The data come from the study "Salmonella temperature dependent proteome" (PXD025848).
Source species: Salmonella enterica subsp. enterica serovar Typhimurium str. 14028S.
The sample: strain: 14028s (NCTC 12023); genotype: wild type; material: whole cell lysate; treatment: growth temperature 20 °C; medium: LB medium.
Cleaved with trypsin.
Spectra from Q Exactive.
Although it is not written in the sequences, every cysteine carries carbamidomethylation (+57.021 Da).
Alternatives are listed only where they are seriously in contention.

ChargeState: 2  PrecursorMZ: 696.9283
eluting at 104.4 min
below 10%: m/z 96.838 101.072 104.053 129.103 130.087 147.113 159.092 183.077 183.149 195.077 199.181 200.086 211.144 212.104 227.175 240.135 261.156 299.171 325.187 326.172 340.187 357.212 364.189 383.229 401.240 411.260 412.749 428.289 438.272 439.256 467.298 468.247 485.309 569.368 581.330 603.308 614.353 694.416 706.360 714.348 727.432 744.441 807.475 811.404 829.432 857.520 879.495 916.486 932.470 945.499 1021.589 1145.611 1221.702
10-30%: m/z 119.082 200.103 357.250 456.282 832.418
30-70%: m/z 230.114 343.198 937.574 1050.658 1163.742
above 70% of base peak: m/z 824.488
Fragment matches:
ion	m/z
y1 +K	147.113
y3 +PL	357.250
y4 +Q	485.309
y5 +E	614.353
y6 +L	727.432
y7 +P	824.488
y7++	412.749
y8 +I	937.574
y9 +I	1050.658
y10 +L	1163.742
b2 +TQ	230.114
b3 +L	343.198
b4 +I	456.282
b5 +I	569.368
y1-H2O	129.103
y1-NH3	130.087
y4-H2O	467.298
b2-H2O	212.104
b3-H2O	325.187
b3-NH3	326.172
b4-H2O	438.272
b4-NH3	439.256
a4	428.289
internal-IP-CO	183.149
internal-LI-CO	199.181
internal-IP	211.144
internal-LI	227.175
internal-PLE	340.187
internal-PLEQ	468.247
imm. Q	101.072
ID: TQLIIPLEQPLK, probability 0.99
PTMs: none | Formula: C65H113N15O18 | Calculated mass: 1391.8388 Da | Mass error: +2.3 ppm | Matched intensity: 74% | Bond coverage: 9 of 11 | Measured neutral mass: 1391.842 Da